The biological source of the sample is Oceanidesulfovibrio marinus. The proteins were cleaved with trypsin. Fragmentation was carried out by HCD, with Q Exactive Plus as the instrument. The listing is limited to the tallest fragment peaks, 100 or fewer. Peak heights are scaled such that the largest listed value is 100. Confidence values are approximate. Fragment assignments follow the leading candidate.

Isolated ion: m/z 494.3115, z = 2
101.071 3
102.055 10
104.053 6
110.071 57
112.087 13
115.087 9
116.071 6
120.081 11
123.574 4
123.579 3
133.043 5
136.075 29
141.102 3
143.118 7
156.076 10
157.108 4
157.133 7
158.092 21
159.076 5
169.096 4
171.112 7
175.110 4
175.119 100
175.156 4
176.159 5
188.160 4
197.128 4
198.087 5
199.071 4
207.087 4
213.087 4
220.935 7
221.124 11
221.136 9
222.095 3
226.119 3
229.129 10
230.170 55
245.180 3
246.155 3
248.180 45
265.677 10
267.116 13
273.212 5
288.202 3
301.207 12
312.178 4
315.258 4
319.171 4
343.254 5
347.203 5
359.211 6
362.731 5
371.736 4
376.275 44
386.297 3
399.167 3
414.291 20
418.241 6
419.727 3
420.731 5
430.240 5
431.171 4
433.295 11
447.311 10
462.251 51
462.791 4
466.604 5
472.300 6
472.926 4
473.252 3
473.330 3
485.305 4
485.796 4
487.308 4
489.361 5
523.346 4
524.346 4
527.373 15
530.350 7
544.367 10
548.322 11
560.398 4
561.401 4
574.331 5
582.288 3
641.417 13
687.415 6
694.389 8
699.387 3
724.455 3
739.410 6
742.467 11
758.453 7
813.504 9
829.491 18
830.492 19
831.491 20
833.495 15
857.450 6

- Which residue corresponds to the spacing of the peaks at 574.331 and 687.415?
  The interval measures 113.084 and matches leucine or isoleucine (L/I), residue mass 113.084.

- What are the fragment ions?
  112.087: immonium R-NH3
157.108: y1-H2O
158.092: y1-NH3
175.119: y1
229.129: y2-NH3
230.170: intact tag
246.155: y2
273.212: a1
301.207: b1
347.203: y3
386.297: a2
414.291: b2
485.305: parent-H2O²⁺
485.796: parent-NH3²⁺
527.373: b3
574.331: y5
641.417: b4
687.415: y6
724.455: b5-H2O
742.467: b5
813.504: b6

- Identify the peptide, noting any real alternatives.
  {"[TMT6plex]-ALINTAR": 0.99}

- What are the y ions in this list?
  y1, y2, y3, y5 and y6.